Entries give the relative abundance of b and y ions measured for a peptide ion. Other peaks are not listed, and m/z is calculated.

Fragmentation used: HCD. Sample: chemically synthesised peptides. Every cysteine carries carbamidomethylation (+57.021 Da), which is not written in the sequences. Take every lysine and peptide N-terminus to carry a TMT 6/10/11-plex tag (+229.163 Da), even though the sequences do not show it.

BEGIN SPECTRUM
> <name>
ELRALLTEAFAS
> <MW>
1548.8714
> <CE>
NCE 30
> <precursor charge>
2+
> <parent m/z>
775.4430
peak_mz | relative abundance | assignment
106.050 | 1 | y1+
177.087 | 7 | y2+
324.155 | 2 | y3+
359.213 | 4 | b1+
463.305 | 3 | b6++
513.829 | 3 | b7++
578.350 | 30 | b8++
613.869 | 64 | b9++
628.398 | 1 | b3+
687.403 | 100 | b10++
722.922 | 91 | b11++
812.519 | 2 | b5+
925.603 | 3 | b6+
1026.651 | 1 | b7+
1155.693 | 5 | b8+
1191.673 | 2 | y11+
1226.731 | 9 | b9+
1373.799 | 2 | b10+
END SPECTRUM

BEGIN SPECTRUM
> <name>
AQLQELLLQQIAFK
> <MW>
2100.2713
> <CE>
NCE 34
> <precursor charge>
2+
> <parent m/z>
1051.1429
peak_mz | relative abundance | assignment
301.207 | 33 | b1+
376.276 | 67 | y1+
429.266 | 67 | b2+
523.344 | 75 | y2+
542.350 | 42 | b3+
594.381 | 92 | y3+
595.379 | 8 | y8++
670.409 | 42 | b4+
707.465 | 42 | y4+
799.451 | 83 | b5+
835.524 | 42 | y5+
912.535 | 100 | b6+
963.582 | 58 | y6+
1025.619 | 92 | b7+
1076.667 | 50 | y7+
1138.703 | 67 | b8+
1189.751 | 33 | y8+
1266.762 | 33 | b9+
1302.835 | 17 | y9+
1394.820 | 25 | b10+
1431.877 | 17 | y10+
1507.905 | 25 | b11+
1559.936 | 17 | y11+
1578.942 | 17 | b12+
END SPECTRUM

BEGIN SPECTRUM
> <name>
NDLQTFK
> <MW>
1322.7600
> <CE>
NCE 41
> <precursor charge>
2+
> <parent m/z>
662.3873
peak_mz | relative abundance | assignment
344.213 | 21 | b1+
376.276 | 34 | y1+
459.240 | 100 | b2+
523.344 | 22 | y2+
572.324 | 27 | b3+
624.392 | 26 | y3+
700.383 | 33 | b4+
752.450 | 12 | y4+
801.430 | 12 | b5+
865.534 | 12 | y5+
948.499 | 4 | b6+
980.561 | 4 | y6+
END SPECTRUM

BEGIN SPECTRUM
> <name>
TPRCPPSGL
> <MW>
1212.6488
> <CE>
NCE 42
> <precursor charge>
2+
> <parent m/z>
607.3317
peak_mz | relative abundance | assignment
132.102 | 7 | y1+
189.123 | 8 | y2+
276.155 | 4 | y3+
331.218 | 53 | b1+
372.705 | 17 | b4++
373.208 | 38 | y4+
421.231 | 11 | b5++
469.758 | 8 | b6++
470.261 | 100 | y5+
513.274 | 7 | b7++
541.784 | 9 | b8++
584.372 | 13 | b3+
630.292 | 8 | y6+
744.402 | 2 | b4+
786.393 | 2 | y7+
883.445 | 33 | y8+
1025.540 | 1 | b7+
END SPECTRUM

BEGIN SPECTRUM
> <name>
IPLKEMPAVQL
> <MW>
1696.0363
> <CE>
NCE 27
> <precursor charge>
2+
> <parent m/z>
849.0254
peak_mz | relative abundance | assignment
260.160 | 8 | y2+
343.254 | 68 | b1+
359.229 | 3 | y3+
520.349 | 5 | b5++
527.319 | 21 | y5+
553.391 | 3 | b3+
585.870 | 21 | b6++
634.396 | 5 | b7++
658.359 | 4 | y6+
669.915 | 32 | b8++
677.902 | 16 | y10++
719.449 | 91 | b9++
783.478 | 100 | b10++
1039.692 | 5 | b5+
1170.732 | 15 | b6+
1354.797 | 45 | y10+
1437.890 | 7 | b9+
END SPECTRUM

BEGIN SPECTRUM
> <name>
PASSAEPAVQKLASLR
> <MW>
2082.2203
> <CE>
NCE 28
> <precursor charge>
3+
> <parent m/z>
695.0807
peak_mz | relative abundance | assignment
175.119 | 21 | y1+
288.203 | 2 | y2+
375.235 | 4 | y3+
398.260 | 8 | b2+
446.272 | 5 | y4+
458.811 | 3 | y6++
485.292 | 5 | b3+
522.840 | 5 | y7++
559.356 | 3 | y5+
656.419 | 100 | y10++
720.940 | 4 | y11++
756.459 | 4 | y12++
762.943 | 9 | b11++
772.404 | 42 | b6+
799.975 | 5 | y13++
819.485 | 8 | b12++
843.491 | 8 | y14++
855.004 | 10 | b13++
879.010 | 5 | y15++
898.520 | 6 | b14++
916.614 | 4 | y6+
940.494 | 4 | b8+
955.062 | 10 | b15++
1311.831 | 3 | y10+
END SPECTRUM